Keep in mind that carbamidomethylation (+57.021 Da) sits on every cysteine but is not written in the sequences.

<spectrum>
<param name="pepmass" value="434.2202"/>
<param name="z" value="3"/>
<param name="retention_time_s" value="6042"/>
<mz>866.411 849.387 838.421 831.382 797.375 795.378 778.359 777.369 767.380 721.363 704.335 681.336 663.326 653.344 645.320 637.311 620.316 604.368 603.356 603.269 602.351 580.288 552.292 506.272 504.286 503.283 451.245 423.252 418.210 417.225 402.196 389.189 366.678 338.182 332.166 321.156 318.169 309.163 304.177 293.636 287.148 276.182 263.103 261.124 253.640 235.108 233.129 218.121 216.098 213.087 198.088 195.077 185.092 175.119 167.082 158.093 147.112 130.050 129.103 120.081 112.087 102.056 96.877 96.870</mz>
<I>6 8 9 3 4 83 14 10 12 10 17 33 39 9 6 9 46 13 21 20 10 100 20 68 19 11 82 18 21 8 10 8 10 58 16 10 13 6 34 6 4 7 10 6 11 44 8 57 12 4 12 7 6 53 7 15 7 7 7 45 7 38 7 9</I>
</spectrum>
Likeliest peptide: RFFETNAPYR [very strong]
Modifications: none | Molecular formula: C60H85N17O16 | Calculated monoisotopic mass: 1299.6360 Da | Share of listed intensity explained: 79% | Bonds covered: 8 of 9 | Stretches of unproven order: R1-F2
Ions assigned:
- E immonium, 102.056
- R-NH3 immonium, 112.087
- F immonium, 120.081
- y1-NH3, 158.093
- y1, 175.119
- int. TN-H2O, 198.088
- int. TN, 216.098
- y3²⁺, 218.121
- int. PY-CO, 233.129
- y4²⁺, 253.640
- int. PY, 261.124
- a2, 276.182
- b2-NH3, 287.148
- b2, 304.177
- y2-NH3, 321.156
- b5-H2O²⁺, 332.166
- y2, 338.182
- b6-H2O²⁺, 389.189
- y3-H2O, 417.225
- y3-NH3, 418.210
- a3, 423.252
- b3, 451.245
- y4, 506.272
- a4, 552.292
- b4, 580.288
- y5, 620.316
- a5, 653.344
- b5-H2O, 663.326
- b5, 681.336
- y6-NH3, 704.335
- y6, 721.363
- a6, 767.380
- b6-H2O, 777.369
- b6-NH3, 778.359
- b6, 795.378
- a7, 838.421
- b7-NH3, 849.387
- b7, 866.411

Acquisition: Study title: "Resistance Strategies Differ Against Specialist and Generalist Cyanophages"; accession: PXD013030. Conditions of this sample: organism: Synechococcus; treatment: cyanophage infection. The peptides result from digestion with trypsin. Instrument: Q Exactive, HCD.